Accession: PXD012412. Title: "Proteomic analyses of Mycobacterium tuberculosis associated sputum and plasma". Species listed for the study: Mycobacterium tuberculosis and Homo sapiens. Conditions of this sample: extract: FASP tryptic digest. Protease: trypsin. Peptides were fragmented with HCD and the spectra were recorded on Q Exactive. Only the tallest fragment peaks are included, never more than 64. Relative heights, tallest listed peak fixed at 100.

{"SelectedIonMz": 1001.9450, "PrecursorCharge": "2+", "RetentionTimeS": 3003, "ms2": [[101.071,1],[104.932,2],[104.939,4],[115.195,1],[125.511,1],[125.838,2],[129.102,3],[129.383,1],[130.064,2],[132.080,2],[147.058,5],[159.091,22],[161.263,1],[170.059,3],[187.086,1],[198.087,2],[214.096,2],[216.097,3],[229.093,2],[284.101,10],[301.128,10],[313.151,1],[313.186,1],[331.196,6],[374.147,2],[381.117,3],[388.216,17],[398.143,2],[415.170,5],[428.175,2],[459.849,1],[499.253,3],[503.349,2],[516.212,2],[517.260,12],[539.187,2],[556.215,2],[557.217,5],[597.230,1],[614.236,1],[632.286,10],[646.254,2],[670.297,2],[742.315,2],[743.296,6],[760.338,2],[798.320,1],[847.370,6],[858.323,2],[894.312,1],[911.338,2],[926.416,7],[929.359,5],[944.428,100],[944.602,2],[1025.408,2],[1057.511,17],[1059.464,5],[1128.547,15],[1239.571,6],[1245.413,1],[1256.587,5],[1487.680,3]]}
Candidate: WNNTGCQALPSQDEGPSKA (confidence 60%)
Peak labels: immonium Q at 101.071 | immonium W at 159.091 | b2-NH3 at 284.101 | b2 at 301.128 | int PSQ at 313.151 | int QAL at 313.186 | b3-NH3 at 398.143 | b3 at 415.170 | int PSQD at 428.175 | b4 at 516.212 | b5-NH3 at 556.215 | int PSQDE at 557.217 | int PSQDEG at 614.236 | b8-NH3 at 858.323 | y11 at 1128.547 | y15 at 1487.680